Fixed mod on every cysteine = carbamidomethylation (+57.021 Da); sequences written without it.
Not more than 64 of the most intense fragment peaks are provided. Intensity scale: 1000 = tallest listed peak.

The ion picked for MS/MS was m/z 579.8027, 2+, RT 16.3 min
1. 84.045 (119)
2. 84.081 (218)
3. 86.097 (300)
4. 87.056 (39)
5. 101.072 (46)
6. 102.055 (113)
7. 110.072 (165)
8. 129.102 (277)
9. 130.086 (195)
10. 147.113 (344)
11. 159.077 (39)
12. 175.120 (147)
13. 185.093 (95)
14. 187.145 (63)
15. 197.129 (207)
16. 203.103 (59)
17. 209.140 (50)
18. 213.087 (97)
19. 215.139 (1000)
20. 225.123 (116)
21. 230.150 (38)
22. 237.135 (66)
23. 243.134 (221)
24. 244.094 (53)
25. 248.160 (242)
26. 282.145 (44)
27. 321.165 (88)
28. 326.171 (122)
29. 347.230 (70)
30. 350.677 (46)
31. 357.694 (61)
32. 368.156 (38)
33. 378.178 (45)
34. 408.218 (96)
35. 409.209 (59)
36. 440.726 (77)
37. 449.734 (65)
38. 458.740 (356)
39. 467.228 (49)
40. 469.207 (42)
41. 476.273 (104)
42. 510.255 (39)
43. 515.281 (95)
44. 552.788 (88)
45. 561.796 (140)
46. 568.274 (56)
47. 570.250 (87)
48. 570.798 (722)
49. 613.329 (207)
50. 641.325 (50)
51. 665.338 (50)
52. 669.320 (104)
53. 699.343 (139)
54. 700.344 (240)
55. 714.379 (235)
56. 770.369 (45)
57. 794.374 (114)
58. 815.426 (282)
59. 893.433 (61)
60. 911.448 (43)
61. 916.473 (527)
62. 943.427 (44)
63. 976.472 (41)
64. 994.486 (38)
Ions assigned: a2 215.139, parent-H2O 2+ 570.798, y8 916.473, y8 2+ 458.740, y1 147.113, immonium L/I 86.097, y7 815.426, y1-H2O 129.102, y2 248.160, y6 714.379, b2 243.134, immonium K-NH3 84.081, y5 613.329, y1-NH3 130.086, immonium H 110.072, b3-H2O 326.171, immonium E-H2O 84.045, b2-H2O 225.123, b7-H2O 794.374, a1 102.055, y4 476.273, y7 2+ 408.218, y9 2+ 515.281, internal TT-H2O 185.093, y3 347.230, y8-H2O 2+ 449.734, y6 2+ 357.694, b8-H2O 893.433, internal TT 203.103, internal THEV 467.228, b8 911.448, internal TTHE 469.207, internal THE 368.156, y2-H2O 230.150, b9-H2O 994.486
Rank 1: ELTTTHEVTK (prob. 99%)
Elemental formula: C49H83N13O19; Share of listed intensity explained: 75%; Bond coverage: 9 of 9; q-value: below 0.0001

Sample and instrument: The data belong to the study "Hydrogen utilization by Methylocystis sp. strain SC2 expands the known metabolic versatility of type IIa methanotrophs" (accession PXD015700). The sample analysed here came from Methylocystis hydrogenophila. Experimental condition: strain: SC2; material: cells. For digestion, trypsin was used. Instrument = Q Exactive.